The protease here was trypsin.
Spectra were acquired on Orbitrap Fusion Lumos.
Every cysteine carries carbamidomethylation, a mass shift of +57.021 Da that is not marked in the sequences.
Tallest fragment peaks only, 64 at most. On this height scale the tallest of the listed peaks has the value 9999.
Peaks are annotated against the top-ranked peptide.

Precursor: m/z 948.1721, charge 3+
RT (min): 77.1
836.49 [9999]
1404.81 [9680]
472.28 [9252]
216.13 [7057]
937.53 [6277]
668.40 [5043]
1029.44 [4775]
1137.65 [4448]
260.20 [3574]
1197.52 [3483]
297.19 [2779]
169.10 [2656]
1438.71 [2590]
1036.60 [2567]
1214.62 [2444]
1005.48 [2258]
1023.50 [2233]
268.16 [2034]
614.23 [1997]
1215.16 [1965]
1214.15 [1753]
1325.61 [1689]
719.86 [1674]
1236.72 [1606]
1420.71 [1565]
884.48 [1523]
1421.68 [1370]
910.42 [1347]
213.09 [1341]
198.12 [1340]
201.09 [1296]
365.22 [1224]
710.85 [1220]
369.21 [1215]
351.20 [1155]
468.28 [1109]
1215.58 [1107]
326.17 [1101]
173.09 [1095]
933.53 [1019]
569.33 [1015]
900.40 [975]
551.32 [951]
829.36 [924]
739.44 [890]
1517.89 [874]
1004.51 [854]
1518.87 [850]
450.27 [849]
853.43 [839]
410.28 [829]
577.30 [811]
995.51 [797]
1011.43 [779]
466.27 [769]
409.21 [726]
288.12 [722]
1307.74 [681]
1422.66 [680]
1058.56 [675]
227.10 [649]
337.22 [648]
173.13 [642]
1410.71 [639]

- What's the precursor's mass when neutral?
  Evaluating 3 × (m/z − 1.00728) gives 2841.494 Da.

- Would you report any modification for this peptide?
  No modifications to list.

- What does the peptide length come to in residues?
  27 amino acid residues.

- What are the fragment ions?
  y2+ +IK = 260.20; y4+ +PD = 472.28; y6+ +PV = 668.40; y7+ +A = 739.44; y8+ +P = 836.49; y9+ +T = 937.53; y10+ +V = 1036.60; y11+ +T = 1137.65; y11++ = 569.33; y12+ +V = 1236.72; y14+ +PA = 1404.81; y15+ +L = 1517.89; y23++ = 1214.15; b2+ +AE = 201.09; b3+ +S = 288.12; b8+ = 900.40; b9+ +E = 1029.44; b11+ +PA = 1197.52; b12+ +K = 1325.61; b13+ +L = 1438.71; b13++ = 719.86; b9-H2O+ = 1011.43; b13-H2O+ = 1420.71; b13-NH3+ = 1421.68; b13-H2O++ = 710.85; b19-NH3++ = 995.51; a2+ = 173.09; a13+ = 1410.71; int(PA) = 169.10; int(SK-H2O) = 198.12; int(PD) = 213.09; int(SK) = 216.13; int(PE) = 227.10; int(PAV) = 268.16; int(PAK) = 297.19; int(PDI) = 326.17; int(PAPV) = 365.22; int(PAVT) = 369.21; int(PVPD) = 409.21; int(PAKL) = 410.28; int(PAVTV) = 468.28; int(PAPVPD) = 577.30; int(PEEEE) = 614.23

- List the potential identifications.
  AESKPEEEEPAKLPAVTVTPAPVPDIK - 0.99

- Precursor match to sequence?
  Taking 948.1743 as the calculated m/z, the error equals -2.4 ppm.

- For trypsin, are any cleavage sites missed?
  Yes: after K12 (1 in all).